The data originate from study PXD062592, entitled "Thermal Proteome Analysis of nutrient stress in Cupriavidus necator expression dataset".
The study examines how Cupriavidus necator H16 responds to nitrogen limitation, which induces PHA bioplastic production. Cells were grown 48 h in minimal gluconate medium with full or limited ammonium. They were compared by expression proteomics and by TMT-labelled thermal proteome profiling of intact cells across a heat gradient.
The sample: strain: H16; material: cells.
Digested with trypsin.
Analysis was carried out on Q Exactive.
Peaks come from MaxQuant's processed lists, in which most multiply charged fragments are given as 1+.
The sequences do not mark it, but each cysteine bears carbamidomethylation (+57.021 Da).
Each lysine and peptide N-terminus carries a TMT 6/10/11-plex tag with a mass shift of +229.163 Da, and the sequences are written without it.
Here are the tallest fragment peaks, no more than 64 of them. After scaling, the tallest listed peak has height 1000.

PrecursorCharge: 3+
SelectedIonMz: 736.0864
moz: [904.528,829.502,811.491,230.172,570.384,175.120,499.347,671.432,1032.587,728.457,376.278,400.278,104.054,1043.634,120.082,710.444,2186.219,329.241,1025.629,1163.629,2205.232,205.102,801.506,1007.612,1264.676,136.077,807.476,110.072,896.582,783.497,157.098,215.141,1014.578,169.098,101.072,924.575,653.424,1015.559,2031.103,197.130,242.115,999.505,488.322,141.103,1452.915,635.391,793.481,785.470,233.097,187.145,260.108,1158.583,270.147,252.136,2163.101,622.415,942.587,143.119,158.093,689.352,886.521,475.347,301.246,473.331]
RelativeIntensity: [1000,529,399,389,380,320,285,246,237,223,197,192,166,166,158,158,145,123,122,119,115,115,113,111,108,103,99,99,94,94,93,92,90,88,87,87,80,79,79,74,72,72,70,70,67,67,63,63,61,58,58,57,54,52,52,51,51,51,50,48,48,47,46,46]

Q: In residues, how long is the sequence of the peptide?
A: 19 residues long.

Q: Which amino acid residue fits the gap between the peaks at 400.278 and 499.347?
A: With a residue mass of 99.068, valine (V) matches the gap of 99.069.

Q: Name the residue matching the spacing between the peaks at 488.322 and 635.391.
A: Taking the difference yields 147.069, in agreement with phenylalanine (F), residue mass 147.068.

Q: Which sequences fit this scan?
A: VAVATGTITMQPATFTLVR (0.99)

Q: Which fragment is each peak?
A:
175.120 → y1
488.322 → y4
635.391 → y5
807.476 → y7
904.528 → y8
1032.587 → y9
1163.629 → y10
1264.676 → y11
329.241 → b1
400.278 → b2
499.347 → b3
570.384 → b4
671.432 → b5
728.457 → b6
829.502 → b7
942.587 → b8
1043.634 → b9
158.093 → y1-NH3
886.521 → y8-H2O
1014.578 → y9-H2O
1015.559 → y9-NH3
653.424 → b5-H2O
710.444 → b6-H2O
811.491 → b7-H2O
924.575 → b8-H2O
1025.629 → b9-H2O
301.246 → a1
801.506 → a7
141.103 → internal PA-CO
169.098 → internal PA
187.145 → internal TI-CO
197.130 → internal TI-H2O
205.102 → internal TM-CO
215.141 → internal TI
233.097 → internal TM
252.136 → internal PAT-H2O
260.108 → internal MQ
270.147 → internal PAT
101.072 → Imm-Q
104.054 → Imm-M
120.082 → Imm-F
230.172 → whole tag